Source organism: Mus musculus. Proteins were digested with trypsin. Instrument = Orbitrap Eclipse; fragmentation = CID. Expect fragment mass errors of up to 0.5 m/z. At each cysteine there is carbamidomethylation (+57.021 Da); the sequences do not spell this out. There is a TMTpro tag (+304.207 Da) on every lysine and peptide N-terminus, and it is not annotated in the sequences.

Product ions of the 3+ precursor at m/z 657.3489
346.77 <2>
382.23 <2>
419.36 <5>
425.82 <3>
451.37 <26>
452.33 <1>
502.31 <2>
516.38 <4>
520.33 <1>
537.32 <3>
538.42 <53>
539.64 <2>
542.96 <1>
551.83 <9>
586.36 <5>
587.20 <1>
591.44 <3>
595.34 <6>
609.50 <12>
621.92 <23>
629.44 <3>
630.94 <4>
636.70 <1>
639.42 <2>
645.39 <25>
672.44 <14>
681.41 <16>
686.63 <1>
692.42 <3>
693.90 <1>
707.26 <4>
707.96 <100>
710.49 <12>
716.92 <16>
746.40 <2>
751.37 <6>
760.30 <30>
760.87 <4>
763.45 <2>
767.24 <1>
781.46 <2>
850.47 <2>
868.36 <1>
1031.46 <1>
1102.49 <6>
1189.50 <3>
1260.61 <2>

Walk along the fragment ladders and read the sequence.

The precursor's neutral mass is 1969.025 Da, given m/z 657.3489 and charge 3+.

Series: y; read from: C-terminus; start: water plus a proton (19.018):
y1 451.37: +432.35 = K(+304.21)
y2 538.42: +87.05 = S
y3 609.50: +71.08 = A
y4 710.49: +100.99 = T
Taking the last y ion from MH+ leaves 1259.54 = an unread stretch

b ions in order from the N-terminus, measured from a proton (1.007):
b1 419.36: +418.35 = N with the terminal +304.21
b2 516.38: +97.02 = P
b3 629.44: +113.06 = L/I
b? 1102.49: +473.05 = an unread stretch
b? 1189.50: +87.01 = S
b? 1260.61: +71.11 = A

Result: NPL(473.05 Da)SATASK, incomplete where a mass is shown. Leu and Ile weigh the same, so both are written L.

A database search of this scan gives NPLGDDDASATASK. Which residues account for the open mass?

473.05 = GDDDA (calculated 473.139)
Peptide mass: 1969.025 Da (calculated).

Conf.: 99%
Identified fragments: 707.96 is b12-H2O++; 538.42 is y2; 760.30 is b13++; 451.37 is y1; 621.92 is b10-H2O++; 716.92 is b12++; 681.41 is b11++; 672.44 is b11-H2O++; 609.50 is y3; 710.49 is y4; 551.83 is b8++; 595.34 is b9++; 1102.49 is b8; 751.37 is b13-H2O++; 586.36 is b9-H2O++; 419.36 is b1; 630.94 is b10++; 516.38 is b2; 591.44 is y3-H2O; 1189.50 is b9; 629.44 is b3; 692.42 is y4-H2O; 763.45 is y5-H2O; 1260.61 is b10; 452.33 is y1 iso1